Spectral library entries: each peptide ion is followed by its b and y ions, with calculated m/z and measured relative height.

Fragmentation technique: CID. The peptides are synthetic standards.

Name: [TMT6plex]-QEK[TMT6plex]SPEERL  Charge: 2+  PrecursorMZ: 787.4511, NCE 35
#1 288.203 [1700] y2
#2 358.229 [1300] b1
#3 417.246 [7202] y3
#4 466.284 [100] b4 2+
#5 487.271 [2300] b2
#6 514.811 [200] b5 2+
#7 544.319 [2400] y7 2+
#8 546.288 [100] y4
#9 579.332 [1300] b6 2+
#10 608.840 [600] y8 2+
#11 643.341 [4199] y5
#12 721.904 [10000] b8 2+
#13 844.529 [1801] b3
#14 931.561 [1899] b4
#15 1028.614 [300] b5
#16 1087.631 [3000] y7
#17 1157.657 [9302] b6
#18 1216.673 [800] y8
#19 1286.699 [2900] b7

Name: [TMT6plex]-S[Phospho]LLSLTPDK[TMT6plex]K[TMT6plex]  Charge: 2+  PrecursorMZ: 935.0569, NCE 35
#1 376.276 [1000] y1
#2 397.169 [300] b1
#3 510.253 [200] b2
#4 523.834 [200] y5 2+
#5 623.337 [1300] b3
#6 623.892 [600] y7 2+
#7 680.434 [100] y8 2+
#8 710.369 [200] b4
#9 733.534 [10000] y2
#10 736.976 [1000] y9 2+
#11 747.423 [5498] b9 2+
#12 823.453 [300] b5
#13 848.561 [400] y3
#14 945.613 [5000] y4
#15 1021.553 [100] b7
#16 1046.661 [2800] y5
#17 1136.580 [2800] b8
#18 1159.745 [1400] y6
#19 1246.777 [1899] y7
#20 1359.861 [700] y8
#21 1472.945 [500] y9
#22 1493.838 [200] b9

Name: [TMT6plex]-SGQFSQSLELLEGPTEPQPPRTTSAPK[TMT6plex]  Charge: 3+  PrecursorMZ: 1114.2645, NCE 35
#1 374.224 [200] b2
#2 376.276 [400] y1
#3 473.328 [2700] y2
#4 502.282 [1100] b3
#5 543.827 [200] y8 2+
#6 544.366 [400] y3
#7 592.353 [2100] y9 2+
#8 631.398 [400] y4
#9 649.351 [1100] b4
#10 656.383 [100] y10 2+
#11 704.909 [10000] y11 2+
#12 732.445 [400] y5
#13 736.383 [900] b5
#14 769.430 [600] y12 2+
#15 819.954 [300] y13 2+
#16 833.493 [500] y6
#17 864.441 [1600] b6
#18 868.481 [1400] y14 2+
#19 896.991 [8599] y15 2+
#20 951.473 [1400] b7
#21 961.513 [2300] y16 2+
#22 989.594 [200] y7
#23 1018.055 [2100] y17 2+
#24 1064.557 [1700] b8
#25 1074.597 [3301] y18 2+
#26 1086.647 [1200] y8
#27 1139.118 [1200] y19 2+
#28 1183.700 [1899] y9
#29 1193.600 [3701] b9
#30 1195.660 [900] y20 2+
#31 1239.176 [1801] y21 2+
#32 1254.650 [800] b21 2+
#33 1303.205 [700] y22 2+
#34 1305.174 [200] b22 2+
#35 1306.684 [2600] b10
#36 1311.758 [200] y10
#37 1346.721 [2000] y23 2+
#38 1355.698 [300] b23 2+
#39 1399.214 [1000] b24 2+
#40 1408.811 [3701] y11
#41 1419.768 [3601] b11
#42 1434.732 [3101] b25 2+
#43 1483.259 [200] b26 2+
#44 1484.285 [400] y25 2+
#45 1512.796 [1000] y26 2+
#46 1537.854 [300] y12
#47 1548.811 [6001] b12
#48 1605.832 [1400] b13
#49 1638.901 [500] y13
#50 1735.954 [600] y14
#51 1792.975 [1000] y15
#52 1803.933 [300] b15
#53 1922.018 [500] y16
#54 1932.975 [2000] b16

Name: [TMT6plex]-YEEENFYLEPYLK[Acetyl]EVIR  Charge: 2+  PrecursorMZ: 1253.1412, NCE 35
#1 387.271 [900] y3
#2 651.319 [1400] b3
#3 780.361 [700] b4
#4 799.504 [2200] y6
#5 894.404 [4600] b5
#6 1041.473 [4800] b6
#7 1059.620 [10000] y8
#8 1188.662 [3601] y9
#9 1204.536 [6401] b7
#10 1301.746 [5000] y10
#11 1317.620 [3301] b8
#12 1446.663 [7002] b9
#13 1464.810 [1500] y11
#14 1611.878 [2000] y12
#15 1725.921 [700] y13
#16 1984.006 [2200] y15

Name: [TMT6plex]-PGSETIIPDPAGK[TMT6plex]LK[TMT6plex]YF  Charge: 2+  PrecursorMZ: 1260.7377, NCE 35
#1 471.276 [100] b3
#2 600.319 [700] b4
#3 686.407 [200] y3
#4 691.434 [500] y8 2+
#5 701.367 [1600] b5
#6 797.474 [300] y10 2+
#7 799.492 [200] y4
#8 814.451 [3101] b6
#9 854.016 [100] y11 2+
#10 910.558 [100] y12 2+
#11 927.535 [3999] b7
#12 1024.588 [100] b8
#13 1025.603 [100] y14 2+
#14 1096.667 [1100] b15 2+
#15 1139.615 [6602] b9
#16 1156.749 [200] y5
#17 1178.198 [1100] b16 2+
#18 1213.771 [500] y6
#19 1364.726 [200] b12
#20 1381.861 [10000] y8
#21 1496.888 [200] y9
#22 1593.940 [3401] y10
#23 1707.025 [800] y11
#24 1820.109 [100] y12
#25 1921.156 [200] y13

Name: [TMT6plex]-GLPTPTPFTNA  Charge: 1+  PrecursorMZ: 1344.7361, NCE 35
#1 400.276 [2200] b2
#2 497.328 [400] b3
#3 549.267 [5098] y5
#4 598.376 [6099] b4
#5 650.314 [400] y6
#6 747.367 [5601] y7
#7 796.477 [9800] b6
#8 848.415 [500] y8
#9 893.529 [100] b7
#10 945.468 [10000] y9
#11 1040.598 [4600] b8
#12 1058.552 [3501] y10
#13 1141.646 [3401] b9
#14 1255.688 [8701] b10

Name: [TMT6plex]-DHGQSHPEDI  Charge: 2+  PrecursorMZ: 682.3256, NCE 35
#1 345.197 [1801] b1
#2 376.171 [200] y3
#3 446.217 [1000] b6 2+
#4 473.224 [4900] y4
#5 482.256 [400] b2
#6 494.744 [300] b7 2+
#7 510.231 [100] y9 2+
#8 539.278 [200] b3
#9 559.265 [3101] b8 2+
#10 610.283 [400] y5
#11 616.778 [10000] b9 2+
#12 667.336 [1400] b4
#13 697.315 [200] y6
#14 754.368 [900] b5
#15 882.395 [400] y8
#16 891.427 [9502] b6
#17 1019.454 [1400] y9
#18 1117.522 [100] b8

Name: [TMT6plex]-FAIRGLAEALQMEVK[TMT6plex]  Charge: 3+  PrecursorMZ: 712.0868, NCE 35
#1 359.234 [750] b4 2+
#2 376.276 [5249] y1
#3 377.239 [1500] b1
#4 387.745 [125] b5 2+
#5 444.287 [375] b6 2+
#6 448.276 [500] b2
#7 475.344 [5127] y2
#8 479.805 [875] b7 2+
#9 488.789 [500] y6 2+
#10 524.307 [375] y7 2+
#11 544.327 [4126] b8 2+
#12 561.360 [500] b3
#13 579.845 [5498] b9 2+
#14 588.828 [250] y8 2+
#15 604.387 [5000] y3
#16 636.387 [6499] b10 2+
#17 680.889 [625] y10 2+
#18 700.417 [10000] b11 2+
#19 717.461 [375] b4
#20 735.427 [6001] y4
#21 765.937 [4624] b12 2+
#22 774.482 [375] b5
#23 787.450 [375] y12 2+
#24 830.458 [8999] b13 2+
#25 843.992 [500] y13 2+
#26 863.486 [2375] y5
#27 879.511 [1375] y14 2+
#28 879.992 [2876] b14 2+
#29 887.566 [500] b6
#30 958.604 [625] b7
#31 976.570 [1125] y6
#32 1047.607 [1875] y7
#33 1087.646 [875] b8
#34 1158.683 [1000] b9
#35 1176.650 [250] y8
#36 1271.767 [1375] b10
#37 1399.826 [375] b11
#38 1417.792 [125] y11
#39 1530.866 [125] b12
#40 1758.977 [125] b14

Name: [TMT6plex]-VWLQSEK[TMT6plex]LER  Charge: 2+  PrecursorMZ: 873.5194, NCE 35
#1 329.239 [3000] b1
#2 417.246 [300] y3
#3 515.318 [3000] b2
#4 559.822 [100] y7 2+
#5 616.364 [400] y8 2+
#6 628.402 [2200] b3
#7 665.400 [900] b7 2+
#8 709.404 [2300] y9 2+
#9 721.942 [500] b8 2+
#10 756.461 [2100] b4
#11 774.503 [4299] y4
#12 786.464 [3501] b9 2+
#13 843.493 [10000] b5
#14 903.546 [700] y5
#15 972.535 [2500] b6
#16 990.578 [2600] y6
#17 1118.637 [2600] y7
#18 1231.721 [3201] y8
#19 1329.793 [400] b7
#20 1417.800 [5801] y9
#21 1442.877 [500] b8
#22 1571.920 [2700] b9

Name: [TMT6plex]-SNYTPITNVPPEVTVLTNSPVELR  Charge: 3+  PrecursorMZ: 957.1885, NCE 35
#1 288.203 [300] y2
#2 407.725 [100] y7 2+
#3 417.246 [200] y3
#4 431.245 [100] b2
#5 594.308 [300] b3
#6 613.367 [1899] y5
#7 614.848 [200] y11 2+
#8 695.356 [2100] b4
#9 700.399 [1899] y6
#10 728.904 [300] y13 2+
#11 777.430 [200] y14 2+
#12 792.409 [100] b5
#13 814.442 [1500] y7
#14 825.957 [10000] y15 2+
#15 875.491 [400] y16 2+
#16 905.493 [800] b6
#17 915.489 [2000] y8
#18 932.512 [100] y17 2+
#19 1006.541 [300] b7
#20 1028.573 [2400] y9
#21 1039.578 [100] y19 2+
#22 1088.105 [100] y20 2+
#23 1120.584 [700] b8
#24 1127.642 [300] y10
#25 1219.652 [9199] b9
#26 1220.160 [5498] y22 2+
#27 1228.690 [400] y11
#28 1327.758 [200] y12
#29 1553.853 [200] y14
#30 1641.869 [200] b13
#31 1650.906 [1100] y15

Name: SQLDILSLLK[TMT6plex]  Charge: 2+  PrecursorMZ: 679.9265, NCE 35
#1 329.182 [200] b3
#2 376.276 [10000] y1
#3 401.784 [200] y5 2+
#4 444.209 [700] b4
#5 458.326 [300] y6 2+
#6 489.360 [8799] y2
#7 557.293 [1200] b5
#8 572.381 [700] y8 2+
#9 602.444 [1700] y3
#10 636.410 [1801] y9 2+
#11 670.377 [9502] b6
#12 689.476 [2400] y4
#13 757.409 [900] b7
#14 802.560 [3701] y5
#15 870.493 [5898] b8
#16 915.644 [300] y6
#17 983.577 [5801] b9
#18 1030.671 [900] y7
#19 1143.755 [300] y8

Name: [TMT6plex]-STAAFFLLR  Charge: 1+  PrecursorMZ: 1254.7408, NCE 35
#1 418.250 [400] b2
#2 489.287 [1000] b3
#3 548.355 [100] y4
#4 560.324 [2300] b4
#5 695.424 [300] y5
#6 707.393 [4700] b5
#7 766.461 [300] y6
#8 837.498 [500] y7
#9 854.461 [7598] b6
#10 938.546 [400] y8
#11 967.545 [10000] b7
#12 1080.629 [6699] b8